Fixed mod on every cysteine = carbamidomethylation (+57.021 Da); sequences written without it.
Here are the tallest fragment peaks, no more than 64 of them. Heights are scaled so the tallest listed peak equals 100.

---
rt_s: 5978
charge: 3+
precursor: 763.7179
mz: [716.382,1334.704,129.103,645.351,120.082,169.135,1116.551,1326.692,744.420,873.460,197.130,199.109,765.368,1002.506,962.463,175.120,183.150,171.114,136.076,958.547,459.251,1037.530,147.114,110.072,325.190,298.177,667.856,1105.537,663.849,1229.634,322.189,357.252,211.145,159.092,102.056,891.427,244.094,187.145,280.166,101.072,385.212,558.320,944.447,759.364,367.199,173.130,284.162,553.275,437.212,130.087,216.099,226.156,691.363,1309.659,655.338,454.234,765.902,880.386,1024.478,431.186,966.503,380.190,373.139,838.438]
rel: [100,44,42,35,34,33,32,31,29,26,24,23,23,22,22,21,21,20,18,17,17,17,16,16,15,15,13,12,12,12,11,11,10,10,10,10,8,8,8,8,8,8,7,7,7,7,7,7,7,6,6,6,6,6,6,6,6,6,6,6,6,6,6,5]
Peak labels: 175.120 y1, 880.386 y7, 1105.537 y9, 553.275 y9(2+), 1024.478 y16(2+), 1037.530 b8, 891.427 b14(2+), 101.072 Imm-Q, 102.056 Imm-E, 120.082 Imm-F, 136.076 Imm-Y
Leading candidate: KIDYLQFEFPKENEMTTR [90%]
Modifications: none
Error: +7.5 ppm
Intensity explained: 15%
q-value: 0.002
Source protein: Large ribosomal subunit protein mL60 (CAALFM_C201740CA, Q5ALU1)
Residues: 61-78
Organism: Candida albicans
Measured neutral mass: 2288.132 Da
Stretches of unproven order: K1-I2, D3-E8, P10-K11, E12-E14, M15-T17
Probable second peptide in the scan: TPVSFSGTNAPLNEEVSVHFR [z=3] - 199.109 b2, 298.177 b3, 322.189 y2, 385.212 b4, 459.251 y3, 558.320 y4, 645.351 y5, 744.420 y6, 873.460 y7, 962.463 b10, 1002.506 y8, 1116.551 y9, 1229.634 y10, 1326.692 y11

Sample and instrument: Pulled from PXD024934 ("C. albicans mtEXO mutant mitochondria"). The biological material was derived from Candida albicans. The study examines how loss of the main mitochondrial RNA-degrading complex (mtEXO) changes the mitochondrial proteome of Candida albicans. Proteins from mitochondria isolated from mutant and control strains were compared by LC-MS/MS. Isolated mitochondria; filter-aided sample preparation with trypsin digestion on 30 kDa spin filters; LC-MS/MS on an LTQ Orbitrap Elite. Conditions of this sample: material: isolated mitochondria; extract: FASP trypsin digest. The proteins underwent trypsin digestion. The mass spectrometer used was LTQ Orbitrap Elite, with HCD as the fragmentation method.